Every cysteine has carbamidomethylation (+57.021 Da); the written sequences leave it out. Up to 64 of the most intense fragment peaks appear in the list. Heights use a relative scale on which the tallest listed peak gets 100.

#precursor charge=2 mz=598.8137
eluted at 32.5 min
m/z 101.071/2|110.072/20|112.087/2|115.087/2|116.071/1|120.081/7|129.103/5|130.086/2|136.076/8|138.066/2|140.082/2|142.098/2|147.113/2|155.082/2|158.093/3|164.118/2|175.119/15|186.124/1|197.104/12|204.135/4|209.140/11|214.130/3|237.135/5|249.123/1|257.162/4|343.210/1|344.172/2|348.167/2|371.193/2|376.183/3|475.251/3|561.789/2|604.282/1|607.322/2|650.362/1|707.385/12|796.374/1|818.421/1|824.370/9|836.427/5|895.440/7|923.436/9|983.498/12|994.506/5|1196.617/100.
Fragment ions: 175.119 [y1], 650.362 [y6], 707.385 [y7], 836.427 [y8], 983.498 [y9], 214.130 [b2], 604.282 [b6], 824.370 [b8], 923.436 [b9], 158.093 [y1-NH3], 257.162 [y2-NH3], 818.421 [y8-H2O], 561.789 [y10-NH3++], 197.104 [b2-NH3], 344.172 [b3-NH3], 796.374 [a8], 895.440 [a9], 1196.617 [p], 112.087 [imm. R-NH3], 120.081 [imm. F], 136.076 [imm. Y]
Sequence: GRFEGGYGVVR, firm
Chemical formula: C53H81N17O15
Calculated mass: 1195.6098 Da
Error: +2.5 ppm
Intensity explained: 72%
Backbone bonds with an ion: 8 of 10
Source protein: Flagellar filament outer layer protein (flaA, S6A3W7)
Observed mass: 1195.613 Da

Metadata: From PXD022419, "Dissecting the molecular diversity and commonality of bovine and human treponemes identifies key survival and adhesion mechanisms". Sample details: organism: Treponema pedis; material: cell pellet. Peptides were produced with trypsin as the protease. The measurements were made on Q Exactive.